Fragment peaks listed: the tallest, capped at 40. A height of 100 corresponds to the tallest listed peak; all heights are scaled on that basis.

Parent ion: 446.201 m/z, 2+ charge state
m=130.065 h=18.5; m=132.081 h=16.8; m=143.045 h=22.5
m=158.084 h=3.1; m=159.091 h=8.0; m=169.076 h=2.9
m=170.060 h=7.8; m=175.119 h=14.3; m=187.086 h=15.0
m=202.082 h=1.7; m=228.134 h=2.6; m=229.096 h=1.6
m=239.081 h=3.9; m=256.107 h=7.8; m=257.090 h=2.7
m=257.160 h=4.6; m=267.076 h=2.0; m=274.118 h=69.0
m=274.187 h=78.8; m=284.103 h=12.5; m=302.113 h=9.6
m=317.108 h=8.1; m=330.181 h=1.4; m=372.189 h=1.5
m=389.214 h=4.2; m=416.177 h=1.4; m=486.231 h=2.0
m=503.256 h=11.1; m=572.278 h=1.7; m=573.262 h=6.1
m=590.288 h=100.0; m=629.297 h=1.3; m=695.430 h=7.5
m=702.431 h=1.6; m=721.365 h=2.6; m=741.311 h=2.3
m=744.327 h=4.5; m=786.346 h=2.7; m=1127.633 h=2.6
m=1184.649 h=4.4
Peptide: DWSNDVR
How sure: 0.99
Elemental formula: C37H54N12O14
Monoisotopic mass: 890.3882 Da
Explained intensity: 71%
Backbone bonds with an ion: 5 of 6
Observed mass: 890.387 Da
Order not fixed by the main ion series: D1-W2
Marked peaks:
- 175.119: y1 +R
- 274.187: y2 +V
- 389.214: y3 +D
- 503.256: y4 +N
- 590.288: y5 +S
- 302.113: b2 +DW
- 257.160: y2-NH3
- 372.189: y3-NH3
- 486.231: y4-NH3
- 572.278: y5-H2O
- 573.262: y5-NH3
- 284.103: b2-H2O
- 274.118: a2
- 202.082: internal SN
- 317.108: internal SND
- 416.177: internal SNDV
- 159.091: imm. W

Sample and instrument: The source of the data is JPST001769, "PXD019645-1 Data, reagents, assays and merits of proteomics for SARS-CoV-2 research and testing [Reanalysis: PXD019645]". The peptides come from proteins digested with trypsin. What were the spectra measured on? Orbitrap Fusion Lumos.